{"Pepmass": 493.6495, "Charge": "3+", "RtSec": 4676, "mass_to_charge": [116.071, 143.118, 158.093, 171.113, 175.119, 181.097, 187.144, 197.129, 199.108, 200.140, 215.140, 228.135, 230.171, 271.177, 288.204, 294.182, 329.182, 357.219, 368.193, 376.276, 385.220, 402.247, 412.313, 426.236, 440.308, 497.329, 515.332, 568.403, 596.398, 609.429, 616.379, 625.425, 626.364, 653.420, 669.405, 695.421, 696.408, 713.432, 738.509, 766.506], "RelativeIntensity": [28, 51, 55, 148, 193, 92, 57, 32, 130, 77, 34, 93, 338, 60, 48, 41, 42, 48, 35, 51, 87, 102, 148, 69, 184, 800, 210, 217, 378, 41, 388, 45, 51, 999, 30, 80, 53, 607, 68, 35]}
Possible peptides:
1. (+229.16)-PIGVGIPTINLR (0.99)
Mods: a TMT 6/10/11-plex tag on the N-terminus
Formula: C65[13C]4H120N17[15N]O17
Monoisotopic mass: 1477.9183 Da
Mass error: +5.6 ppm
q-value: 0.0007
Taxon: Mus musculus
Precursor neutral mass: 1477.927 Da
Fragment assignments:
653.420 b5
497.329 b3
713.432 y6
616.379 y5
596.398 b4
230.171 whole tag
568.403 a4
515.332 y4
175.119 y1
440.308 b2
412.313 a2
171.113 internal-IG
199.108 internal-PT
402.247 y3
228.135 internal-IN
181.097 internal-PT-H2O
385.220 y3-NH3
695.421 y6-H2O
200.140 internal-IN-CO
426.236 internal-PTIN
738.509 a6
271.177 y2-NH3
187.144 internal-TI-CO
158.093 y1-NH3
696.408 y6-NH3
143.118 internal-IG-CO
288.204 y2
357.219 y6^2+
625.425 a5
329.182 internal-TIN
766.506 b6
215.140 internal-TI
197.129 internal-TI-H2O

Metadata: In terms of species, the sample is from Mus musculus. Conditions of this sample: material: skeletal muscle. Proteolytic enzyme: trypsin. Instrument: Q Exactive HF.